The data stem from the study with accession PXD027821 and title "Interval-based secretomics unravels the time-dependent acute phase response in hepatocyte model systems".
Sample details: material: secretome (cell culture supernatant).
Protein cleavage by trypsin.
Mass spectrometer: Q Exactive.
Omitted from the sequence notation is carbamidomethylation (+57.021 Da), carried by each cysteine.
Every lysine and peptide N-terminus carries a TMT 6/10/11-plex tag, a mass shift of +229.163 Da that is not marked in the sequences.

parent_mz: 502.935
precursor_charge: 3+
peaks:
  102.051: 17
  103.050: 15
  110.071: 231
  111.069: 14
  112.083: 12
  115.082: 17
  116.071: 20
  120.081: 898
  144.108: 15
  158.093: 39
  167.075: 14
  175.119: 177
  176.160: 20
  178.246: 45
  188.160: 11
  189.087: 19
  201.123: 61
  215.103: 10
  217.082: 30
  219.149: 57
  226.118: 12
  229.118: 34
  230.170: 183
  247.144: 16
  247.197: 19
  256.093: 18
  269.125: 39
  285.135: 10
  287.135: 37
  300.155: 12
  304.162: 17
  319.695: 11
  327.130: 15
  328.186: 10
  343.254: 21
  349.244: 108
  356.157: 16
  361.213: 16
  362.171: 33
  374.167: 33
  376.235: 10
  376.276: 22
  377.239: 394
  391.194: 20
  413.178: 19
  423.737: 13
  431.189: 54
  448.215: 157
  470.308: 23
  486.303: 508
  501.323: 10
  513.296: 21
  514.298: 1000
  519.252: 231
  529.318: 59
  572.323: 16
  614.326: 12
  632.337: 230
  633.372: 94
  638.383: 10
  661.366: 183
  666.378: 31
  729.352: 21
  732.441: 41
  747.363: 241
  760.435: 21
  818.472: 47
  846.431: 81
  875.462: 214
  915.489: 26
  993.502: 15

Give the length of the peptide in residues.
11 residues long.

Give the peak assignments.
mz,ion
175.119,y1 +R
304.162,y2 +E
391.194,y3 +S
448.215,y4 +G
519.252,y5 +A
632.337,y6 +L
747.363,y7 +D
846.431,y8 +V
993.502,y9 +F
377.239,b1 +F
514.298,b2 +H
661.366,b3 +F
760.435,b4 +V
875.462,b5 +D
158.093,y1-NH3
287.135,y2-NH3
374.167,y3-NH3
431.189,y4-NH3
614.326,y6-H2O
729.352,y7-H2O
349.244,a1
486.303,a2
633.372,a3
732.441,a4
189.087,internal SE-CO
201.123,internal DL-CO
215.103,internal VD
217.082,internal SE
219.149,internal FV-CO
229.118,internal DL
247.144,internal FV
285.135,internal HF
300.155,internal DLA
328.186,internal VDL
362.171,internal FVD
110.071,imm H
120.081,imm F
230.170,cleaved tag

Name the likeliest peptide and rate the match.
  FHFVDLAGSER	near certain

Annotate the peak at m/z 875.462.
The peak at m/z 875.462 is b5: the first 5 residues (FHFVD), charge 1+.

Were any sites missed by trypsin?
Missed sites: 0.